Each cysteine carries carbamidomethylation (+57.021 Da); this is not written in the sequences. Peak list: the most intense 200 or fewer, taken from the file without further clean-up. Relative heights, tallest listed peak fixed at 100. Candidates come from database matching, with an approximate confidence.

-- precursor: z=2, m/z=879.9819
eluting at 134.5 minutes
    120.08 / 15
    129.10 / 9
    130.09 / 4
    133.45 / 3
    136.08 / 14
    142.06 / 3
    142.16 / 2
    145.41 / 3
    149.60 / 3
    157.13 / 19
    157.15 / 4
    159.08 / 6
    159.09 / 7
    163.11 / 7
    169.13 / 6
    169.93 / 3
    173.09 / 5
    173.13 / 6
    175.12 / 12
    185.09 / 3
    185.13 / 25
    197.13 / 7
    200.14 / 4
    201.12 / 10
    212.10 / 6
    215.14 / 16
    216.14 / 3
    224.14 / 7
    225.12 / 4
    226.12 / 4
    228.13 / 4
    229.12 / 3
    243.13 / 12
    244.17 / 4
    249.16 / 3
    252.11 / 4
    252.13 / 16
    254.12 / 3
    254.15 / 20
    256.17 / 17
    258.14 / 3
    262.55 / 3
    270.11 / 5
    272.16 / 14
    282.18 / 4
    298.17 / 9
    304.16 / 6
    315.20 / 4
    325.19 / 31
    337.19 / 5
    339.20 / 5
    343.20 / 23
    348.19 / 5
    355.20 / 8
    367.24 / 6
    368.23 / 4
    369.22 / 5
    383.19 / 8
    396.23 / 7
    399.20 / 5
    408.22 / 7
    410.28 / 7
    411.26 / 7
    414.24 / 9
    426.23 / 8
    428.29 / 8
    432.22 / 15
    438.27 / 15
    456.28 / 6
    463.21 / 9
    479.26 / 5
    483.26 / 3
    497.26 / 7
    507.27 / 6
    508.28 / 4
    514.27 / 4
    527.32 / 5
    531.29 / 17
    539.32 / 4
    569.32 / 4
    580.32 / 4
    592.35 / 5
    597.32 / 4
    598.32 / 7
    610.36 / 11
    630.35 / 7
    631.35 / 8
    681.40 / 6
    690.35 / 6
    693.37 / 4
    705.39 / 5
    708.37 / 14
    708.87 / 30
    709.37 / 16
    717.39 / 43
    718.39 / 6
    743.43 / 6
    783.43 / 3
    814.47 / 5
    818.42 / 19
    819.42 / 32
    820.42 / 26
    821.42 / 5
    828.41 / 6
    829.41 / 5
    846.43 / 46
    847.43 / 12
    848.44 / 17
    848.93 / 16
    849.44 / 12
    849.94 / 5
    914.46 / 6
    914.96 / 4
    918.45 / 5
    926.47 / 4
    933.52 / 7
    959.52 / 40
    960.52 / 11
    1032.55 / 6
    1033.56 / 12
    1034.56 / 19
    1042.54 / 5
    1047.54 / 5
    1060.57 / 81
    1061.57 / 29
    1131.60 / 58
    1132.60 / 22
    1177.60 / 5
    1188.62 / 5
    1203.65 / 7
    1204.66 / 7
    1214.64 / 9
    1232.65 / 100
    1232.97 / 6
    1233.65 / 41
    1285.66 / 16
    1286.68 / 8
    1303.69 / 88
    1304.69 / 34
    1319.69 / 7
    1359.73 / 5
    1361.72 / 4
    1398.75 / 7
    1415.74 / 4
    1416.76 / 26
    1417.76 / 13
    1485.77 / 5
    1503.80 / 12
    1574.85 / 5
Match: ALASLATATLESVVQER
Match confidence: 99%
Elemental formula: C75H131N21O27
Calculated mass: 1757.9523 Da
Precursor mass error: -1.8 ppm
Bond coverage: 14 of 16
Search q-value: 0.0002
Source protein: DNA-directed RNA polymerase III subunit RPC3 (POLR3C, Q9BUI4)
Location: 341-357
Observed mass: 1757.949 Da
Order not shown by the fragments: A1-L2, S12-V13
Assignments: 175.12 [y1], 304.16 [y2], 432.22 [y3], 531.29 [y4], 717.39 [y6], 846.43 [y7], 959.52 [y8], 1060.57 [y9], 1131.60 [y10], 1232.65 [y11], 1303.69 [y12], 1503.80 [y14], 1574.85 [y15], 185.13 [b2], 256.17 [b3], 343.20 [b4], 456.28 [b5], 527.32 [b6], 514.27 [y4-NH3], 1214.64 [y11-H2O], 1398.75 [y13-H2O], 325.19 [b4-H2O], 438.27 [b5-H2O], 610.36 [b7-H2O], 681.40 [b8-H2O], 157.13 [a2], 315.20 [a4], 428.29 [a5], 159.08 [int. AS], 173.09 [int. AT], 173.13 [int. SL-CO], 197.13 [int. TL-H2O], 200.14 [int. VQ-CO], 201.12 [int. SL], 215.14 [int. TL], 225.12 [int. LE-H2O], 228.13 [int. VQ], 243.13 [int. LE], 254.15 [int. LAS-H2O], 272.16 [int. LAS], 414.24 [int. SVVQ], 718.39 [y6 13C], 847.43 [y7 13C], 960.52 [y8 13C], 1061.57 [y9 13C], 1132.60 [y10 13C], 1233.65 [y11 13C], 1304.69 [y12 13C]

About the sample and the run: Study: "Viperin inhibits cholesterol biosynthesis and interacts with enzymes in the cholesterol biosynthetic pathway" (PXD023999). The sample is from Homo sapiens. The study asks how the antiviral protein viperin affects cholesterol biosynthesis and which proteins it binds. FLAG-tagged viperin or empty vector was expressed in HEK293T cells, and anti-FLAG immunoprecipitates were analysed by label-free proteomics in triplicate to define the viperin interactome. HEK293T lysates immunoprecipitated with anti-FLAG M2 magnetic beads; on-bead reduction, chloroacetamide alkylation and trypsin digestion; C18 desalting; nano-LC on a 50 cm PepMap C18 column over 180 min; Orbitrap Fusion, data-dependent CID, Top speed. Recorded for this sample: strain: HEK293T; material: cells; genotype: 3x-FLAG-viperin overexpression; treatment: anti-FLAG pull-down; extract: anti-FLAG immunoprecipitation. The proteins had been digested by trypsin. Which instrument and fragmentation? Orbitrap Fusion and HCD.